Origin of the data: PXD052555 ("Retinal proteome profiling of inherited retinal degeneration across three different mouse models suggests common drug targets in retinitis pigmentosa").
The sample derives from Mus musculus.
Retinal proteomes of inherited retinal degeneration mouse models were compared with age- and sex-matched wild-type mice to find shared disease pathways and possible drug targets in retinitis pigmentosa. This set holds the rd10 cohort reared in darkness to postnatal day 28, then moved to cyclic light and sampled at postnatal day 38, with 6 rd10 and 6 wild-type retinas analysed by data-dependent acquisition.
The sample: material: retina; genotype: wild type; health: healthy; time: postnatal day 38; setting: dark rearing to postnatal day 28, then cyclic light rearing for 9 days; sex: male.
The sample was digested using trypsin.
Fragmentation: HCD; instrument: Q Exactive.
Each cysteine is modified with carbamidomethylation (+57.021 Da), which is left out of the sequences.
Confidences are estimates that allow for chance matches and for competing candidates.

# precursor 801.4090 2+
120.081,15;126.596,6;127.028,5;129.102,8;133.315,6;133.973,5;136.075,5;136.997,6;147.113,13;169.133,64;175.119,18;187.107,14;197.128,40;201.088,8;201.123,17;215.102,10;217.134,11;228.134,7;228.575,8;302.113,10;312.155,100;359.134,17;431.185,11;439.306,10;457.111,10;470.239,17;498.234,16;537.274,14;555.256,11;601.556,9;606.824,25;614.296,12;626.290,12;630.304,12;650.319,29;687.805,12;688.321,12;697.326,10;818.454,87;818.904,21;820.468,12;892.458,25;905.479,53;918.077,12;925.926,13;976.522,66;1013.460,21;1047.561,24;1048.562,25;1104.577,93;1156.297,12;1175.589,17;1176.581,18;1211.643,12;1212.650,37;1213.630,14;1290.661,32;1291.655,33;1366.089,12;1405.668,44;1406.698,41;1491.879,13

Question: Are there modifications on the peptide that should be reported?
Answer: No, none.

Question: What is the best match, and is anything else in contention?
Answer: {"PVDWGAASPAIQSFR": "99%"}

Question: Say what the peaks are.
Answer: 175.119: y1+, 537.274: y4+, 818.454: y7+, 905.479: y8+, 976.522: y9+, 1047.561: y10+, 1104.577: y11+, 1290.661: y12+, 1405.668: y13+, 197.128: b2+, 312.155: b3+, 498.234: b4+, 555.256: b5+, 626.290: b6+, 697.326: b7+, 1175.589: b12-H2O+, 1176.581: b12-NH3+, 169.133: a2+, 470.239: a4+, 187.107: int VD-CO, 215.102: int VD, 302.113: int DW, 359.134: int DWG, 120.081: Imm-F, 1048.562: y10+ isotope, 1291.655: y12+ isotope